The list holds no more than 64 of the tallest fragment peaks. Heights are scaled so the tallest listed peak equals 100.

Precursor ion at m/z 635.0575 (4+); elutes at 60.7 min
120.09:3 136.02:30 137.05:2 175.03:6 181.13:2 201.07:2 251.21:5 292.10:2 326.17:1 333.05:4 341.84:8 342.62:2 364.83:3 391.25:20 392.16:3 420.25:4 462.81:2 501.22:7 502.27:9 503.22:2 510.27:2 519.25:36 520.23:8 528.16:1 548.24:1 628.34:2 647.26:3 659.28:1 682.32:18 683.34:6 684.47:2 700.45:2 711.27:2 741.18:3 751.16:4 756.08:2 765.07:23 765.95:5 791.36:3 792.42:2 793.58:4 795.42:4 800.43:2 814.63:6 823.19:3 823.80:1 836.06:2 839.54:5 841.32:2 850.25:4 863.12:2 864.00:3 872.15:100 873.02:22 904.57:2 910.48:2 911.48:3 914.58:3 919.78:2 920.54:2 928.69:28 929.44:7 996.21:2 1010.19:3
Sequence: FDREYQIYRQEVDLYQSER - almost certain
Mods: none | Formula: C112H165N31O37 | Calculated monoisotopic mass: 2536.1983 Da | Bonds covered: 11 of 18 | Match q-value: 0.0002 | Observed mass: 2536.201 Da
Matched peaks:
b13++: 872.15
y4: 519.25
immonium Y: 136.02
b14++: 928.69
b11++: 765.07
y3: 391.25
y5: 682.32
y4-NH3: 502.27
y4 iso1: 520.23
y5++: 341.84
y4-H2O: 501.22
y1: 175.03
b12++: 814.63
b6++: 420.25
y12++: 793.58
y6: 795.42
y3 iso1: 392.16
b15++: 1010.19
y7: 910.48
b5: 711.27
y4-NH3 iso1: 503.22
b4: 548.24

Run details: Species listed for the study: Rhizobium sp. Leaf68 and Sphingomonas sp. Leaf257. The protease used was trypsin. The fragmentation method was HCD, and the measurements were made on Orbitrap Fusion. The fragment scans are low resolution (about ±0.5 m/z).